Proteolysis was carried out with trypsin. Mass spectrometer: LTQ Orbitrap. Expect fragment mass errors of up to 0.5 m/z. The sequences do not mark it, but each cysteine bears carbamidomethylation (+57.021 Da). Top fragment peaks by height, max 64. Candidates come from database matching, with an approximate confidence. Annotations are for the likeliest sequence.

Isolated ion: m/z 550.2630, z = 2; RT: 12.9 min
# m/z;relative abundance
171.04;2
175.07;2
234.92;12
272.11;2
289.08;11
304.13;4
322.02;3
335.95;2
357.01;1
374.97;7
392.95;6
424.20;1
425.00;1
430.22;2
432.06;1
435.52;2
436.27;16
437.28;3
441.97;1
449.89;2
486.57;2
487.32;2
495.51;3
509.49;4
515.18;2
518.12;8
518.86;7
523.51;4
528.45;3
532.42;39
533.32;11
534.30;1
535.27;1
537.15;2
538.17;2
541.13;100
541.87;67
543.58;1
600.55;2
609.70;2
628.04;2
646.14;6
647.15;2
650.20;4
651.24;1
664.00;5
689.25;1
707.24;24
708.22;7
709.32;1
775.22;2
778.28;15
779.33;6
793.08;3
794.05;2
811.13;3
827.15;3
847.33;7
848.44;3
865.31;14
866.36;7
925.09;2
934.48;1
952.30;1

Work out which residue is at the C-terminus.
R (arginine).

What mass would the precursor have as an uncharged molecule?
A neutral mass of 1098.511 Da follows from (m/z − 1.00728) × 2.

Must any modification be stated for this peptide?
Yes; oxidation on M1.

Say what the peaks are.
234.92 -> b2, 289.08 -> y2, 322.02 -> b3, 374.97 -> b4-H2O, 392.95 -> b4, 436.27 -> y3, 437.28 -> y3 isotope, 449.89 -> b5, 541.13 -> parent-H2O++, 646.14 -> b7-H2O, 650.20 -> y5, 651.24 -> y5 isotope, 707.24 -> y6, 708.22 -> y6 isotope, 778.28 -> y7, 779.33 -> y7 isotope, 811.13 -> b8, 847.33 -> y8-H2O, 848.44 -> y8-H2O isotope, 865.31 -> y8, 866.36 -> y8 isotope

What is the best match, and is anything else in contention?
  M(ox)SSAGTLFNR (0.99)

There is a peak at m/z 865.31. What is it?
m/z 865.31 is identified as y8, representing the last 8 residues (SAGTLFNR), charge 1+.

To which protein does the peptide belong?
Porin (GJQ57_19625, A0A7X2HQK6, Ralstonia pickettii), residues 89 to 98; it is shared, with other genes numbering 1.

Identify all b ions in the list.
b2, b3, b4, b5 and b8.